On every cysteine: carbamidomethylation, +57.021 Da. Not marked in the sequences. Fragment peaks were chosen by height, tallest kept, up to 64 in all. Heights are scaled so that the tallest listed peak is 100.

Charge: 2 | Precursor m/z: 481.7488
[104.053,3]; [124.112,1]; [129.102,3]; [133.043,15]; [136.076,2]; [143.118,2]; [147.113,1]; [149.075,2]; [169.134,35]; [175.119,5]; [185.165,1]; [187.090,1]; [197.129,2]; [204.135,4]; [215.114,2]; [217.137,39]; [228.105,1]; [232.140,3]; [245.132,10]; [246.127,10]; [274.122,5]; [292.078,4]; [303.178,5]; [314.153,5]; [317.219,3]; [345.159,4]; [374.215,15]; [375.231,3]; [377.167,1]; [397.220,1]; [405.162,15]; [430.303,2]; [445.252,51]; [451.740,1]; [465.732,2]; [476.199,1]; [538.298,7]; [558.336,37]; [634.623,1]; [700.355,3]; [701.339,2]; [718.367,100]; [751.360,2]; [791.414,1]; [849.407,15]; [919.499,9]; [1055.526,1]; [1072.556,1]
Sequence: LMCLAAAGR (very strong)
PTMs: only the fixed ones
Chemical formula: C39H71N13O11S2
Protein: Probable E3 ubiquitin-protein ligase HERC1 (HERC1, Q15751)
Location: 3224-3232
Residues whose order the peaks leave open: none
Fragment assignments: 175.119 (y1), 232.140 (y2), 303.178 (y3), 374.215 (y4), 445.252 (y5), 558.336 (y6), 718.367 (y7), 849.407 (y8), 245.132 (b2), 405.162 (b3), 215.114 (y2-NH3), 701.339 (y7-NH3), 217.137 (a2), 377.167 (a3), 246.127 (int. CL-CO), 274.122 (int. CL), 292.078 (int. MC), 345.159 (int. CLA), 476.199 (int. MCLA), 104.053 (imm(M)), 133.043 (imm(C(cam)))

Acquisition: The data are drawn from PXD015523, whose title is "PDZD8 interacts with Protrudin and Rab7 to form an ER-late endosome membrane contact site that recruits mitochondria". Sampled organism(s): Homo sapiens. The sample: strain: HCT116; material: cells; treatment: DSP crosslinking; extract: immunoprecipitation, on-bead tryptic digest. Proteolysis was carried out with trypsin. Acquisition instrument: Q Exactive Plus. Peaks come from MaxQuant's processed lists, in which most multiply charged fragments are given as 1+.